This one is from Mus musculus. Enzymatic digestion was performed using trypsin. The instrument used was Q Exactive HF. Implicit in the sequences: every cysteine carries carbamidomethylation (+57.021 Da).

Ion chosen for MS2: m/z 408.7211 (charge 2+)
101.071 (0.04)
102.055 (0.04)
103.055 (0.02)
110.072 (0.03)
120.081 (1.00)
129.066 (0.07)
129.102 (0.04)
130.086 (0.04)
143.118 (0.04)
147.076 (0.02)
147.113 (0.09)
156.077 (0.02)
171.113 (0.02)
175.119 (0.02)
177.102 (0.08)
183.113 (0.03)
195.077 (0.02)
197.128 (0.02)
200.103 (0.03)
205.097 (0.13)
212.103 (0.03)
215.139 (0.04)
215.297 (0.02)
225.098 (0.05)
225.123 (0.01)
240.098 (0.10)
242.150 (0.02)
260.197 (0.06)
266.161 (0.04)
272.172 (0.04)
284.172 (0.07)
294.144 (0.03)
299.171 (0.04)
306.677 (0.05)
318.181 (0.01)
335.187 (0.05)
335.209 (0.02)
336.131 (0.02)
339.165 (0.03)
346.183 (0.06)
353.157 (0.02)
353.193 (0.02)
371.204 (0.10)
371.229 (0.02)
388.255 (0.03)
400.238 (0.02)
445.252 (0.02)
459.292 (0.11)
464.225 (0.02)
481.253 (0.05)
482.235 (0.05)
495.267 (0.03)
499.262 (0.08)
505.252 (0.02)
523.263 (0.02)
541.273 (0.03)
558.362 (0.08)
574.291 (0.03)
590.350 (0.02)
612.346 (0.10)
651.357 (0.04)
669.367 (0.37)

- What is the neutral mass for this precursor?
  Take the m/z, subtract 1.00728, multiply what remains by 2, and you get 815.428 Da.

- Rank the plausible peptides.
  FGLQSHK, 99%

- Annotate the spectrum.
  Q immonium 101.07, H immonium 110.07, F immonium 120.08, y_1-H2O 129.10, y_1-NH3 130.09, GL-CO internal 143.12, y_1 147.11, GL internal 171.11, a_2 177.10, b_2 205.10, SH internal 225.10, LQ internal 242.15, y_2-H2O 266.16, y_2 284.17, GLQ internal 299.17, y_5 2+ 306.68, b_3 318.18, y_6 2+ 335.19, QSH internal 353.16, y_3-H2O 353.19, y_3 371.20, y_4-H2O 481.25, y_4-NH3 482.24, y_4 499.26, y_5 612.35, y_6-H2O 651.36, y_6 669.37

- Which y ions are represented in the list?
  y1, y2, y3, y4, y5 and y6.

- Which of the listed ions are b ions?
  b2 and b3.

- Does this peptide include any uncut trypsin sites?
  It has none.

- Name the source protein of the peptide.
  tRNA (uracil-5-)-methyltransferase homolog A (Trmt2a, Q8BNV1), residues 86 to 92.